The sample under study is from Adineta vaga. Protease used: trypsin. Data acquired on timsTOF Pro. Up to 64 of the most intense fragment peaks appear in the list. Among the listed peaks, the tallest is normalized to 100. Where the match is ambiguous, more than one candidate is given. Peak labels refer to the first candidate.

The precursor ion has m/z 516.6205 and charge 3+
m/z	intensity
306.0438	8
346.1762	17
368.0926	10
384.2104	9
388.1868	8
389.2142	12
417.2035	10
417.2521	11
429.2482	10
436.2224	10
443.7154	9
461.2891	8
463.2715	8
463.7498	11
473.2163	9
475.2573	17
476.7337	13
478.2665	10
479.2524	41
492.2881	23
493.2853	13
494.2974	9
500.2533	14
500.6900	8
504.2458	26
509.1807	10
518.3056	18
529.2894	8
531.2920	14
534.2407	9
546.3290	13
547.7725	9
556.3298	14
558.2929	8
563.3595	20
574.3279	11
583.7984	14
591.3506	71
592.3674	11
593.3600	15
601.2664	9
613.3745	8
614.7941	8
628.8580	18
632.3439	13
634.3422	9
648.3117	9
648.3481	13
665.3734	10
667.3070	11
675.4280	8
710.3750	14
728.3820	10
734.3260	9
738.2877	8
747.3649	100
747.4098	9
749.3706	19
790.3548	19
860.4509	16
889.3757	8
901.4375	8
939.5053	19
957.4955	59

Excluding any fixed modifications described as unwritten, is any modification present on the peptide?
No, none.

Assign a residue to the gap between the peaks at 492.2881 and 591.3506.
The observed gap, 99.0625, agrees with the residue mass of valine (V), 99.0684.

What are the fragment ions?
389.2142 is y4, 475.2573 is b4-NH3, 479.2524 is y9++, 492.2881 is b4, 504.2458 is y5, 563.3595 is a5, 574.3279 is b5-NH3, 591.3506 is b5, 628.8580 is y12++, 632.3439 is y6, 710.3750 is y13++, 747.3649 is y7, 860.4509 is y8, 939.5053 is y9-H2O, 957.4955 is y9

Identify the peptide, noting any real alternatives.
KYSIVPIDKDGNAK [99%]

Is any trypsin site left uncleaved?
The missed-cleavage count is 2, with no cut after K1 and K9.

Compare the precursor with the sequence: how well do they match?
Using the theoretical m/z of 516.6191, one obtains an error of +2.7 ppm.